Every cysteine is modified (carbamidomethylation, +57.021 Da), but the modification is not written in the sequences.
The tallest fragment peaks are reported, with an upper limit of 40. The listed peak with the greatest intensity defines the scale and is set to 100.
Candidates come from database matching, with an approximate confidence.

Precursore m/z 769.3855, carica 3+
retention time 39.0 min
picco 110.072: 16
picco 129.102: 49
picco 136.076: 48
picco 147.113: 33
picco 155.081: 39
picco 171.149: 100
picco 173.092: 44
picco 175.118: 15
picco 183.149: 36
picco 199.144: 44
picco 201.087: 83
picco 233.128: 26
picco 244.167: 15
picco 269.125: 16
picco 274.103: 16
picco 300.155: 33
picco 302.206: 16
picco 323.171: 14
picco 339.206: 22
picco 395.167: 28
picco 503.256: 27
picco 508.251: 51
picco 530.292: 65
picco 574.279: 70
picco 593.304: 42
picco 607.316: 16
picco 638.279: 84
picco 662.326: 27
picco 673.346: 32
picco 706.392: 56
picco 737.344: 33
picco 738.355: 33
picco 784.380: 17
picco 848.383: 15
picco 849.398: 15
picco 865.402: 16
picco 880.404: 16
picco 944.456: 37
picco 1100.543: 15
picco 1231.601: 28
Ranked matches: {"VVAGEHLPNEQGPLQVGGEM(ox)TK": "90%"}
Calculated monoisotopic mass: 2305.1372 Da; Backbone bonds with an ion: 8 of 21; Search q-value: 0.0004; Protein: Carboxy-lyase (PHATRDRAFT_56476, B7G2T9); Location: 387-408; Protein's organism: Phaeodactylum tricornutum; Stretches of unproven order: A3-H6, P8-G12, P13-L14, G17-T21
Identified fragments: y(1) at 147.113, y(6) at 638.279, y(7) at 737.344, y(8) at 865.402, b(2) at 199.144, b(6) at 593.304, b(7) at 706.392, b(12) at 1231.601, y(1)-H2O at 129.102, y(6)-CH4SO at 574.279, y(7)-CH4SO at 673.346, y(8)-NH3 at 848.383, a(2) at 171.149, int(AGEH) at 395.167, H immonium at 110.072

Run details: Taxon: Phaeodactylum tricornutum. Sample conditions: strain: Pt1 CCMP2561; material: cells; time: 7 days. The proteins had been digested by trypsin. Tandem mass spectra were obtained on Q Exactive HF by means of HCD fragmentation.